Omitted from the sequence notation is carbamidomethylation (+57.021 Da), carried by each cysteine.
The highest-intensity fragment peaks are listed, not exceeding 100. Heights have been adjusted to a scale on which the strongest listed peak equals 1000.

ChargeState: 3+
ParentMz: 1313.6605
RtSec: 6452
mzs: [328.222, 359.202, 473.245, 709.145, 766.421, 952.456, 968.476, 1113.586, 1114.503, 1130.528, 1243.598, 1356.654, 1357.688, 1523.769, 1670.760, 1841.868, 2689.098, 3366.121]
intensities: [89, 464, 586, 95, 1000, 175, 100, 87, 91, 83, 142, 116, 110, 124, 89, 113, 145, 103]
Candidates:
* TLILNPDNSFEILVDQSVVNSGNLLNDM[+15.9949]TPPVNPSR [about even, 60%]
Peak labels: 359.202 is y3 +PSR, 473.245 is y4 +N, 766.421 is y7 +PPV, 1356.654 is y12, 1841.868 is y17, 328.222 is b3 +TLI, 1357.688 is b12

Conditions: Origin (species): Homo sapiens. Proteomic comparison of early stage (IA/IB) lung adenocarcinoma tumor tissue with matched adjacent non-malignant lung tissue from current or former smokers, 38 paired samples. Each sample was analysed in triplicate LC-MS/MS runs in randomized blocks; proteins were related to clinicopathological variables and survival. Fragmentation mode: HCD.